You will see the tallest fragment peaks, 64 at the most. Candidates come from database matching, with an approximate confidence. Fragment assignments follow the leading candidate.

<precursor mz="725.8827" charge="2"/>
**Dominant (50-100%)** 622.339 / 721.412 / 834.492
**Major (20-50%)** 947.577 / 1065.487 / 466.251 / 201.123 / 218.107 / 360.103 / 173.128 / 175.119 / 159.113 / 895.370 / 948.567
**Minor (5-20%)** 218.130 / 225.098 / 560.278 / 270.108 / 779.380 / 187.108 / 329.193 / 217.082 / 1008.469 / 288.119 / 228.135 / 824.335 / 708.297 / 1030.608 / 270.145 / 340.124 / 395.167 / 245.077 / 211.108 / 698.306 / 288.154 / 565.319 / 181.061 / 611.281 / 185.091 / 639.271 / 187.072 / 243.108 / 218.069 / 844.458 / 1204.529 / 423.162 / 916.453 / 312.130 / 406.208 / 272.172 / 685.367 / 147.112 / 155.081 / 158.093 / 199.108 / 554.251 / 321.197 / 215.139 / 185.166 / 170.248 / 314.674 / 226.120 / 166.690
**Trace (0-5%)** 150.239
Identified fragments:
  622.339 y6
  721.412 y7
  834.492 y8
  947.577 y9
  466.251 y4
  175.119 y1
  225.098 b3-H2O
  329.193 y3
  1030.608 y10-CH4SO
  340.124 b4-NH3
  565.319 y5
  243.108 b3
  272.172 y2
  155.081 internal GP
  158.093 y1-NH3
Rank 1: AGNNM[+15.9949]LLVGVHGPR (99%)
Formula: C61H103N21O18S; Monoisotopic mass: 1449.7511 Da; Share of listed intensity explained: 43%; Bonds covered: 10 of 13; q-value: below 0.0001; Protein match: Filamin-A (FLNA, P21333); Protein positions: 2585-2598; Taxon: Homo sapiens; Order not shown by the fragments: A1-N3, N4-M5

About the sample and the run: The sample is from Homo sapiens. The study tests a T2A self-cleaving peptide and a non-cleavable mutant as matched controls for TurboID proximity labeling, so that the protein of interest is present in both experimental and control setups. It is applied to find interactors of the glucocorticoid receptor and the SARS-CoV-2 nucleocapsid and NSP7 proteins in doxycycline-inducible human cells. Sample conditions: material: cells; extract: streptavidin pull-down of biotinylated proteins. Digestion enzyme: trypsin. Data acquired on Q Exactive HF. Where isotope peaks gave a fragment's charge, it was converted to its singly charged m/z.